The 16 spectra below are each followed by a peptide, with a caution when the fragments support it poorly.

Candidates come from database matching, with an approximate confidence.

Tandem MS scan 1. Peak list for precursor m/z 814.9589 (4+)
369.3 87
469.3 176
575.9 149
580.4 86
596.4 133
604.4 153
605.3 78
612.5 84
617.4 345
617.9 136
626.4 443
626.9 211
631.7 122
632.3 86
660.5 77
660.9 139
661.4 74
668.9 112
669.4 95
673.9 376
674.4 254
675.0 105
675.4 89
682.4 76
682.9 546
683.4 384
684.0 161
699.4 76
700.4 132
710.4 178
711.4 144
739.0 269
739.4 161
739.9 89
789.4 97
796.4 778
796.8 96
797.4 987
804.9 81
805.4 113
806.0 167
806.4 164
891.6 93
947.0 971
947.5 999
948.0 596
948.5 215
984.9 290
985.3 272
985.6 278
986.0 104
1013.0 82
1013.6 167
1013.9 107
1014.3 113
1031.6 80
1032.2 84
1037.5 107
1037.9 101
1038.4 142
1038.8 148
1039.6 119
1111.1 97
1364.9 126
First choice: (itraq8)-K(itraq8)AEVNTIPGFDGVVK(itraq8)DAEEAVR (0.99)
Mods: an iTRAQ 8-plex tag on the N-terminus, an iTRAQ 8-plex tag on K1 and an iTRAQ 8-plex tag on K15
Mass error: -5.1 ppm
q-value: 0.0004
Protein match: Propionyl-CoA carboxylase alpha chain, mitochondrial (PCCA, P05165)
Protein positions: 186-207
Residues whose order the peaks leave open: A2-E3, P8-G9, V14-K15, A17-R22
Interpreted peaks: 369.3 = b1(2+); 469.3 = b3(2+); 575.9 = b5(2+); 580.4 = y13(3+); 626.4 = b6(2+); 660.9 = y9(2+); 674.4 = y6; 682.9 = b7(2+); 710.4 = y10(2+); 739.0 = y11(2+); 789.4 = y7; 796.4 = y12(2+); 947.5 = y15(2+); 1111.1 = y18(2+); 1364.9 = b7

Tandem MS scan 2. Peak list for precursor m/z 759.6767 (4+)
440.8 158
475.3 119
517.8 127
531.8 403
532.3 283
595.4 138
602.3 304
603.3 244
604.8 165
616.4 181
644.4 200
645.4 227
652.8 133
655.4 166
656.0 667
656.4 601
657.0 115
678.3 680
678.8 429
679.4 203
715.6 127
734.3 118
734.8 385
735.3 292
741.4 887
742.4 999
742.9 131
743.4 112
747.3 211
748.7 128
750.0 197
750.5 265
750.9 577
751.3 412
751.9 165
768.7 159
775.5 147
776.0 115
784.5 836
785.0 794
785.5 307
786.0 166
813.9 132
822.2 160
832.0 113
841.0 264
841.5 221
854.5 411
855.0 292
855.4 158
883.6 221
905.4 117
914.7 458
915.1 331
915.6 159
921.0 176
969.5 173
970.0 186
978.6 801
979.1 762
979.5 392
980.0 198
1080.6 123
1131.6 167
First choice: (itraq8)-EAGGNM(ox)SIQFLGTVYK(itraq8)VNILTR (0.90)
Mods: an iTRAQ 8-plex tag on the N-terminus, oxidation on M6 and an iTRAQ 8-plex tag on K16
Mass error: +1.4 ppm
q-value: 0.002
Protein match: Propionyl-CoA carboxylase alpha chain, mitochondrial (PCCA, P05165)
Protein positions: 620-641
Residues whose order the peaks leave open: E1-I8, G12-T13, Y15-K16, N18-R22
Interpreted peaks: 616.4 = y5; 656.0 = y8(2+); 715.6 = y6; 734.8 = b11(2+); 784.5 = y11(2+); 813.9 = b13(2+); 841.0 = y12(2+); 854.5 = b14-H2O(2+); 914.7 = y13(2+); 978.6 = y14(2+); 1080.6 = b8

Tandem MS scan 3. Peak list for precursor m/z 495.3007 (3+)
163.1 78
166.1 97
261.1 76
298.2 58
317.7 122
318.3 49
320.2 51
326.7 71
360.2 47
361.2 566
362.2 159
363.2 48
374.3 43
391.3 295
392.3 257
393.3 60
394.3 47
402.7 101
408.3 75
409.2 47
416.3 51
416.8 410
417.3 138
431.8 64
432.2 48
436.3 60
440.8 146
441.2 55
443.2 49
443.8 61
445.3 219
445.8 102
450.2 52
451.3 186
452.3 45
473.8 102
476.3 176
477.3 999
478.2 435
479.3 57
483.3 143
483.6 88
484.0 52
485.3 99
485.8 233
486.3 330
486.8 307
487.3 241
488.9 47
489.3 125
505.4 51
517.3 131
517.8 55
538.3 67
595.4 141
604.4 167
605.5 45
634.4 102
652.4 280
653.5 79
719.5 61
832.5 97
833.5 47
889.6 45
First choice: (itraq8)-LSEVVGSGK(itraq8) (0.95)
Mods: an iTRAQ 8-plex tag on the N-terminus and an iTRAQ 8-plex tag on K9
Mass error: -4.3 ppm
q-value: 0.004
Protein match: Lipoamide acyltransferase component of branched-chain alpha-keto acid dehydrogenase complex, mitochondrial (DBT, P11182)
Protein positions: 188-196
Residues whose order the peaks leave open: L1-S2
Interpreted peaks: 317.7 = y4-H2O(2+) or b3(2+); 326.7 = y4(2+); 416.8 = b5(2+); 445.3 = b6(2+); 451.3 = y1; 452.3 = y1 M+1; 477.3 = a2; 488.9 = b7(2+); 505.4 = b2; 517.3 = b8(2+); 595.4 = y3; 634.4 = b3; 652.4 = y4; 653.5 = y4 M+1; 832.5 = b5; 833.5 = b5 M+1; 889.6 = b6

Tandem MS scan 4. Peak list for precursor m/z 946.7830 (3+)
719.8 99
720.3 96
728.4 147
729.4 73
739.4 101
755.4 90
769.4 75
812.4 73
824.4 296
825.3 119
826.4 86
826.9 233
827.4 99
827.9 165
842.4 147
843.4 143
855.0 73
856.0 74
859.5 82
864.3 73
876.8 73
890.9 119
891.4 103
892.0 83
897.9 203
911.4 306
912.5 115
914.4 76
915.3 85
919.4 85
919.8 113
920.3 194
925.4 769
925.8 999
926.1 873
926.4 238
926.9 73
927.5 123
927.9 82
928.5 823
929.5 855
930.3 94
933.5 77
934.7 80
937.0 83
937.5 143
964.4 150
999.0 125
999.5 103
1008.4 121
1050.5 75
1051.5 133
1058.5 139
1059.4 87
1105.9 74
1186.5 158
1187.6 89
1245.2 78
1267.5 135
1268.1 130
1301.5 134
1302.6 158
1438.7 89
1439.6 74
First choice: (itraq8)-AM(ox)TDTFTLQAHDQFSPFSSSSGR (0.90)
Mods: an iTRAQ 8-plex tag on the N-terminus and oxidation on M2
Mass error: +1.4 ppm
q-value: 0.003
Protein match: Methylcrotonoyl-CoA carboxylase subunit alpha, mitochondrial (MCCC1, Q96RQ3)
Protein positions: 521-543
Residues whose order the peaks leave open: A1-D4, T5-F6, T7-Q9, P16-R23
Interpreted peaks: 719.8 = y13(2+); 739.4 = b4; 755.4 = y14(2+); 769.4 = b11(2+); 812.4 = a5; 824.4 = y8; 825.3 = y8 M+1; 826.9 = b12(2+); 890.9 = b13(2+); 911.4 = y9; 912.5 = y9 M+1; 926.1 = y17(2+); 964.4 = b14(2+); 999.0 = b15-H2O(2+); 1008.4 = b15(2+); 1050.5 = y19(2+); 1058.5 = y10; 1059.4 = y10 M+1; 1186.5 = y11; 1187.6 = y11 M+1; 1301.5 = y12; 1438.7 = y13; 1439.6 = y13 M+1

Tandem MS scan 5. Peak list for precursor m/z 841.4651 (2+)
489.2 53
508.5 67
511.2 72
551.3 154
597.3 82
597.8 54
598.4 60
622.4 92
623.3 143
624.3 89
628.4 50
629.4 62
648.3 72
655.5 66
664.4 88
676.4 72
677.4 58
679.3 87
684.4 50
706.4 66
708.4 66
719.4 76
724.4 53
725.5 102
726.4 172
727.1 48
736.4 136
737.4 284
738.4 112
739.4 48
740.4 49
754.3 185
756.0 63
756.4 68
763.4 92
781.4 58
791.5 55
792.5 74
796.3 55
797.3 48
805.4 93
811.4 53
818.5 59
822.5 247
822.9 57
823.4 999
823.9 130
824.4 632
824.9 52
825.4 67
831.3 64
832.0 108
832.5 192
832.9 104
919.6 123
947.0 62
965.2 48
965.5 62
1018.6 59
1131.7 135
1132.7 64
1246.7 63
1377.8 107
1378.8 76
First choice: (itraq8)-MDLVTYFGK(itraq8) (0.90)
Mods: an iTRAQ 8-plex tag on the N-terminus and an iTRAQ 8-plex tag on K9
Mass error: -12.7 ppm
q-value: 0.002
Protein match: 2',3'-cyclic-nucleotide 3'-phosphodiesterase (CNP, P09543)
Protein positions: 236-244
Residues whose order the peaks leave open: G8-K9
Interpreted peaks: 508.5 = y2; 551.3 = b2; 655.5 = y3; 664.4 = b3; 763.4 = b4; 818.5 = y4; 832.5 = parent-H2O(2+); 919.6 = y5; 1018.6 = y6; 1131.7 = y7; 1132.7 = y7 M+1; 1246.7 = y8

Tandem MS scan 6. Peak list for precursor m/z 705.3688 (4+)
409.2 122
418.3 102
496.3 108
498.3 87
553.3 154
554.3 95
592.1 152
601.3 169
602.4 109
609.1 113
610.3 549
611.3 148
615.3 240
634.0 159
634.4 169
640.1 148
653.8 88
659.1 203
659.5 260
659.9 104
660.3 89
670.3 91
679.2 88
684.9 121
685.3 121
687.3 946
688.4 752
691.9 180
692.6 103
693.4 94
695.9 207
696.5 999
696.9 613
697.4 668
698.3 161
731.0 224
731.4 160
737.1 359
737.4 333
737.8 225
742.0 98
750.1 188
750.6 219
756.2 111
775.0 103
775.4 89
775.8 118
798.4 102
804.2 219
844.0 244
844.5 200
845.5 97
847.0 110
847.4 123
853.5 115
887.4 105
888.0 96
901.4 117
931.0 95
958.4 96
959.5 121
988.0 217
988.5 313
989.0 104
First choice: (itraq8)-ISSSK(itraq8)GSLGGGFSSGGFSGGSFSR (0.99)
Mods: an iTRAQ 8-plex tag on the N-terminus and an iTRAQ 8-plex tag on K5
Mass error: -1.6 ppm
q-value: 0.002
Protein match: Keratin, type I cytoskeletal 10 (KRT10, P13645)
Protein positions: 36-59
Residues whose order the peaks leave open: S2-L8, G11-S14, F17-S18, F22-R24
Interpreted peaks: 409.2 = y3; 418.3 = b1; 496.3 = y4; 553.3 = y5; 610.3 = y6; 611.3 = y6 M+1; 684.9 = b8(2+); 742.0 = b10(2+); 844.5 = y8; 845.5 = y8 M+1; 901.4 = y9; 931.0 = b14(2+); 958.4 = y10; 988.5 = b16(2+)

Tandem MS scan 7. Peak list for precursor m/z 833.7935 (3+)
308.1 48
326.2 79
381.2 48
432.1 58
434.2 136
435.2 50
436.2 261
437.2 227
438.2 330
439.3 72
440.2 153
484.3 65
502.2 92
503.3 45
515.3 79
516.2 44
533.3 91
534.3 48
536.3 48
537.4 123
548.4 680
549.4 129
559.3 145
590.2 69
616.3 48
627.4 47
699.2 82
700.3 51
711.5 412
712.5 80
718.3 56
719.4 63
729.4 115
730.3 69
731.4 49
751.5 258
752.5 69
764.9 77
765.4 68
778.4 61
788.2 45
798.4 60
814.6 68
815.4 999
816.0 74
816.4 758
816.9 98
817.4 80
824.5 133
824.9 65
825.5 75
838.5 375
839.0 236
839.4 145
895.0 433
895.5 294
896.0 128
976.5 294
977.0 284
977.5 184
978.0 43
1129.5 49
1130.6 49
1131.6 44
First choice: (itraq8)-YGLIPEEFFQFLYPK(itraq8) (0.90)
Mods: an iTRAQ 8-plex tag on the N-terminus and an iTRAQ 8-plex tag on K15
Mass error: -5.0 ppm
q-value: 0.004
Protein match: ATP synthase peripheral stalk subunit b, mitochondrial (ATP5PB, P24539)
Protein positions: 56-70
Residues whose order the peaks leave open: Y1-I4, P5-F8, F9-Q10, P14-K15
Interpreted peaks: 434.2 = y1-NH3; 435.2 = y1-NH3 M+1; 548.4 = y2; 549.4 = y2 M+1; 627.4 = b8(2+); 711.5 = y3; 712.5 = y3 M+1; 751.5 = b4; 752.5 = b4 M+1; 764.9 = b10(2+); 824.5 = y4; 838.5 = b11(2+); 895.0 = b12(2+); 976.5 = b13(2+)

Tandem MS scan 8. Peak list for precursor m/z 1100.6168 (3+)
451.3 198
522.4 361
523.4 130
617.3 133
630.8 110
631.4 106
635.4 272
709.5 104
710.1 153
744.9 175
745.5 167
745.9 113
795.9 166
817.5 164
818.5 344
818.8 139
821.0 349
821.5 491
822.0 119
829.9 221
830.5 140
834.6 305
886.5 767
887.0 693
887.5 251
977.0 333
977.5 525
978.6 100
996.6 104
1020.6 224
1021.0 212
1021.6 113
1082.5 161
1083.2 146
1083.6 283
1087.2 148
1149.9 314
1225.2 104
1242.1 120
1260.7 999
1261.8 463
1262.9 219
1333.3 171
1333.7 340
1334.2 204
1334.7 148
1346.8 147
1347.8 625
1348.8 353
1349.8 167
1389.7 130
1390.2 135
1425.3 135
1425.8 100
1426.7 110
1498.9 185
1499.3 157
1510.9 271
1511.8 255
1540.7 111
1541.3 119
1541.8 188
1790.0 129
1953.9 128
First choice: (itraq8)-VSVVEPGNFIAATSLYSPESIQAIAK(itraq8) (0.90)
Mods: an iTRAQ 8-plex tag on the N-terminus and an iTRAQ 8-plex tag on K26
Mass error: +0.3 ppm
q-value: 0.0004
Protein match: D-beta-hydroxybutyrate dehydrogenase, mitochondrial (BDH1, Q02338)
Protein positions: 233-258
Residues whose order the peaks leave open: V1-E5, P6-I10, S14-L15, P18-I21, Q22-A23
Interpreted peaks: 451.3 = y1; 522.4 = y2; 523.4 = y2 M+1; 617.3 = y3-H2O or b9(2+); 630.8 = y9(2+); 635.4 = y3; 709.5 = b11(2+); 744.9 = b12(2+); 795.9 = b13(2+); 817.5 = y5-NH3; 818.5 = b5; 829.9 = b14-H2O(2+); 834.6 = y5; 886.5 = b15-H2O(2+); 977.0 = b16(2+); 1020.6 = b17(2+); 1242.1 = y21(2+); 1260.7 = y9; 1261.8 = y9 M+1; 1333.7 = b23(2+); 1346.8 = b10; 1347.8 = y10; 1348.8 = y10 M+1; 1390.2 = b24(2+); 1425.3 = b25(2+); 1510.9 = y11; 1511.8 = y11 M+1; 1790.0 = b15

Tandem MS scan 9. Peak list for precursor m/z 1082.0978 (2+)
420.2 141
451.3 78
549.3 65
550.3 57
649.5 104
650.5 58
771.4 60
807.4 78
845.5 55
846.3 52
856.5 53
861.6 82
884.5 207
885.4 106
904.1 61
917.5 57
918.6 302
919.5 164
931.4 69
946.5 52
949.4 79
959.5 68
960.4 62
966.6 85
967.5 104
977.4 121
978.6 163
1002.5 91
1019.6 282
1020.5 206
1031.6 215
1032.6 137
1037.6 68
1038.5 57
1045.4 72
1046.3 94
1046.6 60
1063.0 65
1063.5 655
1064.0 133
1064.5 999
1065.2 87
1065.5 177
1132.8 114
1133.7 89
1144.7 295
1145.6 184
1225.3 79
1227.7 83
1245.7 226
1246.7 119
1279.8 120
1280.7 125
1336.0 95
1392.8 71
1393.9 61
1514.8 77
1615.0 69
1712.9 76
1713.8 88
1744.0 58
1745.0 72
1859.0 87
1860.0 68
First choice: (itraq8)-DTSYLFITGPDVVK(itraq8) (0.90)
Mods: an iTRAQ 8-plex tag on the N-terminus and an iTRAQ 8-plex tag on K14
Mass error: -12.7 ppm
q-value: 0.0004
Protein match: Propionyl-CoA carboxylase beta chain, mitochondrial (PCCB, P05166)
Protein positions: 219-232
Residues whose order the peaks leave open: T2-Y4, P10-D11
Interpreted peaks: 420.2 = b1; 451.3 = y1; 649.5 = y3; 650.5 = y3 M+1; 771.4 = b4; 856.5 = a5; 861.6 = y5; 884.5 = b5; 885.4 = b5 M+1; 918.6 = y6; 919.5 = y6 M+1; 1002.5 = y7-NH3; 1019.6 = y7; 1020.5 = y7 M+1; 1031.6 = b6; 1032.6 = b6 M+1; 1132.8 = y8; 1133.7 = y8 M+1; 1144.7 = b7; 1145.6 = b7 M+1; 1227.7 = b8-H2O; 1245.7 = b8; 1246.7 = b8 M+1; 1279.8 = y9; 1392.8 = y10; 1393.9 = y10 M+1; 1514.8 = b11; 1712.9 = b13; 1713.8 = b13 M+1; 1744.0 = y13; 1745.0 = y13 M+1

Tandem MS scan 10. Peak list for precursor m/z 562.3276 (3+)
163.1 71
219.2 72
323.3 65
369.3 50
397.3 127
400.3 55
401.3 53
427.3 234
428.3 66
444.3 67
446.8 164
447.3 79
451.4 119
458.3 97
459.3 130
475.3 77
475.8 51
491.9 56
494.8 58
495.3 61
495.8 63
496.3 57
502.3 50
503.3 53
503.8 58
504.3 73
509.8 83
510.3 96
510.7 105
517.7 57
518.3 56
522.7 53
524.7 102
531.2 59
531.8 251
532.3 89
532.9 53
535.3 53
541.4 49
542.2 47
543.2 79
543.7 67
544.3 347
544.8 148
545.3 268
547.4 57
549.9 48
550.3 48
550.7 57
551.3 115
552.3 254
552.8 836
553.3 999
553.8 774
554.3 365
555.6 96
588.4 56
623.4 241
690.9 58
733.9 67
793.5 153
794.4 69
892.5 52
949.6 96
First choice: (itraq8)-EVM(ox)LVGIGDK(itraq8) (0.90)
Mods: an iTRAQ 8-plex tag on the N-terminus, oxidation on M3 and an iTRAQ 8-plex tag on K10
Mass error: -4.8 ppm
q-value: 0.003
Protein match: ATP synthase F(1) complex subunit gamma, mitochondrial (ATP5F1C, P36542)
Protein positions: 127-136
Residues whose order the peaks leave open: E1-M3, L4-V5, G8-D9
Interpreted peaks: 397.3 = y5(2+); 446.8 = y6(2+) or b5(2+); 451.4 = y1; 475.3 = b6(2+); 503.3 = y7(2+); 531.8 = b7(2+); 551.3 = b8-H2O(2+); 623.4 = y3; 793.5 = y5 or b4; 949.6 = b6

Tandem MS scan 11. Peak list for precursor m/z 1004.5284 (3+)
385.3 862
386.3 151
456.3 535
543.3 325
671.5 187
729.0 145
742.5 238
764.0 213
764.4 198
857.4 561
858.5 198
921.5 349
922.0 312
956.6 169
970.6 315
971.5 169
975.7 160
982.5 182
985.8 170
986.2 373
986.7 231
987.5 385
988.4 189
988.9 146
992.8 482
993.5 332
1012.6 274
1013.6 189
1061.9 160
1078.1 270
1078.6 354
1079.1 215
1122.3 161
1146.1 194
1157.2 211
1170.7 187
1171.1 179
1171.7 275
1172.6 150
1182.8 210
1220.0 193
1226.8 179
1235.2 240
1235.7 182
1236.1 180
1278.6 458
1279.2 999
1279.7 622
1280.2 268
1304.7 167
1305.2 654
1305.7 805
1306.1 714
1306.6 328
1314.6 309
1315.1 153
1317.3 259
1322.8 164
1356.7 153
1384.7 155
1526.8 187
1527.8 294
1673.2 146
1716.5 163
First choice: (itraq8)-VAGTWYSLAMAASDISLLDAQSAPLR (0.99)
Mods: an iTRAQ 8-plex tag on the N-terminus
Mass error: -3.5 ppm
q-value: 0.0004
Protein match: Beta-lactoglobulin (LGB, P02754)
Protein positions: 31-56
Residues whose order the peaks leave open: A2-Y6, S7-L8, A9-M10, S13-I15, S16-L17, P24-R26
Interpreted peaks: 385.3 = y3; 386.3 = y3 M+1; 456.3 = y4; 543.3 = y5; 671.5 = y6; 742.5 = y7; 764.0 = b12(2+); 857.4 = y8; 858.5 = y8 M+1; 921.5 = b15(2+); 970.6 = y9; 971.5 = y9 M+1; 982.5 = b6; 1012.6 = b17-H2O(2+); 1078.1 = b18(2+); 1170.7 = y11; 1171.1 = b20(2+); 1182.8 = b8; 1235.2 = b21(2+); 1278.6 = b22(2+); 1304.7 = y25(2+); 1314.6 = b23(2+); 1356.7 = a10; 1384.7 = b10; 1526.8 = b12

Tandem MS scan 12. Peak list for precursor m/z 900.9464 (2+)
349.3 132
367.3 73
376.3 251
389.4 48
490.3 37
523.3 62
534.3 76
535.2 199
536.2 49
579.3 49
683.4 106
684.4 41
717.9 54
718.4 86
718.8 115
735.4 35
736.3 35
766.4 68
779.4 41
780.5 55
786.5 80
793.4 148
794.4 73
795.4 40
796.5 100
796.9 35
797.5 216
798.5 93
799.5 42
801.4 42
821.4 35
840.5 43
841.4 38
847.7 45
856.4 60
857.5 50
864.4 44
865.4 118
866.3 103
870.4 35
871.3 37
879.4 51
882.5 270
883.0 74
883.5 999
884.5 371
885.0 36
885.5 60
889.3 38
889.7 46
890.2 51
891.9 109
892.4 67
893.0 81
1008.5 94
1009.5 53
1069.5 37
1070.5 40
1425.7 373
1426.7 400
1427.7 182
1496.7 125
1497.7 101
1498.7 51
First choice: (itraq8)-APSWFDTGLSEMR (0.90)
Mods: an iTRAQ 8-plex tag on the N-terminus
Mass error: -2.0 ppm
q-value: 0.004
Protein match: Alpha-crystallin B chain (CRYAB, P02511)
Protein positions: 57-69
Residues whose order the peaks leave open: P2-D6, T7-R13
Interpreted peaks: 376.3 = b1; 718.4 = a4; 793.4 = y7; 794.4 = y7 M+1; 865.4 = a5; 891.9 = parent-H2O(2+); 1008.5 = b6; 1009.5 = b6 M+1; 1425.7 = y12; 1426.7 = y12 M+1

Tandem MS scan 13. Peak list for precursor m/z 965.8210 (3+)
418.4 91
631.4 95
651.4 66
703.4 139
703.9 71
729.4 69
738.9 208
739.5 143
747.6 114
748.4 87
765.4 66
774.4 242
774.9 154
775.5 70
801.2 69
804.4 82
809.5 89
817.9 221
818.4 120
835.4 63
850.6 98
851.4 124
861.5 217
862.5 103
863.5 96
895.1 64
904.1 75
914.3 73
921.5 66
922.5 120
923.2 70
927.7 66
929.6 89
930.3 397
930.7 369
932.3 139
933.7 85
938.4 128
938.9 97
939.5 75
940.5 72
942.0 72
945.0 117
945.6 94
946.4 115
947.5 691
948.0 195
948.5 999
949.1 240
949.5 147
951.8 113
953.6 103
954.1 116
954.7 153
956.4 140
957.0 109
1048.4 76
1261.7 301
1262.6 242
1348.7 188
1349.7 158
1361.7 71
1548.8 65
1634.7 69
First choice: (itraq8)-LSLESEGAGEGAAASPELSALEEAFR (0.90)
Mods: an iTRAQ 8-plex tag on the N-terminus
Mass error: -1.4 ppm
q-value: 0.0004
Protein match: Tubulin polymerization-promoting protein (TPPP, O94811)
Protein positions: 31-56
Residues whose order the peaks leave open: L1-E4, S5-G7, A8-A13, P16-E17, A20-L21, E22-R26
Interpreted peaks: 418.4 = b1 or y7(2+); 631.4 = y11(2+); 651.4 = y5; 729.4 = b4-H2O; 738.9 = b13(2+); 747.6 = b4; 765.4 = b14-H2O(2+); 774.4 = b14(2+); 817.9 = b15(2+); 835.4 = y7; 922.5 = y8; 929.6 = y19-H2O(2+); 930.7 = b17(2+); 938.4 = y19(2+); 945.6 = b6-H2O; 1261.7 = y11; 1262.6 = y11 M+1; 1348.7 = y12; 1349.7 = y12 M+1; 1634.7 = b15

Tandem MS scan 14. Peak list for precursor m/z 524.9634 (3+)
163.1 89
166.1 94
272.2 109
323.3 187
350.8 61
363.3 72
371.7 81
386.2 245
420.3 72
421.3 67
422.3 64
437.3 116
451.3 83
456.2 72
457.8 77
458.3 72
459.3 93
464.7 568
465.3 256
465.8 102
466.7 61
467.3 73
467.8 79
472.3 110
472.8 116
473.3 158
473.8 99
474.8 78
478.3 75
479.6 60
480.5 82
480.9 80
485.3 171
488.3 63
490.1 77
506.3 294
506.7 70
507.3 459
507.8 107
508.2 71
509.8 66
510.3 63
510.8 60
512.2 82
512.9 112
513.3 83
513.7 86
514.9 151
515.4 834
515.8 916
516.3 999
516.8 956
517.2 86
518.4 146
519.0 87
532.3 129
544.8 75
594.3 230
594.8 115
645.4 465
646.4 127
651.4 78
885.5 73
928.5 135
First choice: (itraq8)-LNIPMSQVNPR (0.99)
Mods: an iTRAQ 8-plex tag on the N-terminus
Mass error: -4.9 ppm
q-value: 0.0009
Protein match: Sodium/potassium-transporting ATPase subunit alpha-2 (ATP1A2, P50993)
Protein positions: 645-655
Residues whose order the peaks leave open: L1-N2, P4-M5, P10-R11
Interpreted peaks: 272.2 = y2; 350.8 = y6(2+); 386.2 = y3; 437.3 = b5(2+); 464.7 = y8(2+); 467.3 = y4-H2O; 480.9 = b6(2+); 485.3 = y4; 512.2 = y9-H2O(2+); 515.4 = b2-NH3; 519.0 = parent-H2O(3+); 532.3 = b2; 544.8 = b7(2+); 594.3 = b8(2+); 645.4 = b3; 646.4 = b3 M+1; 651.4 = b9(2+); 928.5 = y8

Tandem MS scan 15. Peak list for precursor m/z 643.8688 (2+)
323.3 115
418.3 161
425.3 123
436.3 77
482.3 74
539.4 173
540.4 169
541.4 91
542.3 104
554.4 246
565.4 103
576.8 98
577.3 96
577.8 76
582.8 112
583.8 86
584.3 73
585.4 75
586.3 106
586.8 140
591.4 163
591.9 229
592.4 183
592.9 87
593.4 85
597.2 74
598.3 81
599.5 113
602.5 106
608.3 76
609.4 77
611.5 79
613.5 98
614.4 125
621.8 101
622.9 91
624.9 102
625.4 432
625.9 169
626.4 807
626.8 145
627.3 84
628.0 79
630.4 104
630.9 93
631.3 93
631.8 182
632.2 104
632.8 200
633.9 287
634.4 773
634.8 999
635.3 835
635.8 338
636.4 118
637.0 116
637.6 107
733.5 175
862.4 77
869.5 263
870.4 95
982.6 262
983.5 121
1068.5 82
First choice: (itraq8)-LSLDELHR (0.80) / something unlisted (0.20)
Interpreted peaks: 418.3 = b1; 425.3 = y3; 554.4 = y4; 634.8 = parent-H2O(2+); 733.5 = b4; 862.4 = b5; 869.5 = y7; 870.4 = y7 M+1

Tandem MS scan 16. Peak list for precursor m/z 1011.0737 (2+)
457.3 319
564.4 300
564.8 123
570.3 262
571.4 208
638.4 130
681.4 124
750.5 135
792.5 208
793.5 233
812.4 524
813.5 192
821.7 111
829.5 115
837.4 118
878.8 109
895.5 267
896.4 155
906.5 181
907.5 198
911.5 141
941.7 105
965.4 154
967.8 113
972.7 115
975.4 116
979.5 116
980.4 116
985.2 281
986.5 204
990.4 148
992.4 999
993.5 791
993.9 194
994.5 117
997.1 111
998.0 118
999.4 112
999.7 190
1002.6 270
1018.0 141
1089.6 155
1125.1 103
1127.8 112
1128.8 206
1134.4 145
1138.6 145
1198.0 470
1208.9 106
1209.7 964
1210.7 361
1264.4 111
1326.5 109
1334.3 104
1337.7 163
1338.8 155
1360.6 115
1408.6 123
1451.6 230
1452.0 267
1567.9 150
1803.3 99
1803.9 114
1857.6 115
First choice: (ac)-STLLINQPQYAWLK(itraq8) (0.98)
Mods: acetylation on the N-terminus and an iTRAQ 8-plex tag on K14
Mass error: +1.4 ppm
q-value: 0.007
Protein match: Alpha-aminoadipic semialdehyde dehydrogenase (ALDH7A1, P49419)
Protein positions: 30-43
Residues whose order the peaks leave open: S1-L4, P8-A11, L13-K14
Interpreted peaks: 457.3 = b4; 564.4 = y2; 570.3 = b5; 750.5 = y3; 812.4 = b7; 813.5 = b7 M+1; 1209.7 = y7; 1210.7 = y7 M+1; 1337.7 = y8; 1338.8 = y8 M+1

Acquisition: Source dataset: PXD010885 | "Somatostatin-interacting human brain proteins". Taxon: Homo sapiens. The protease here was trypsin. Precursors were fragmented using CID; instrument: Orbitrap Fusion ETD. Fragment m/z values are accurate only to about 0.5.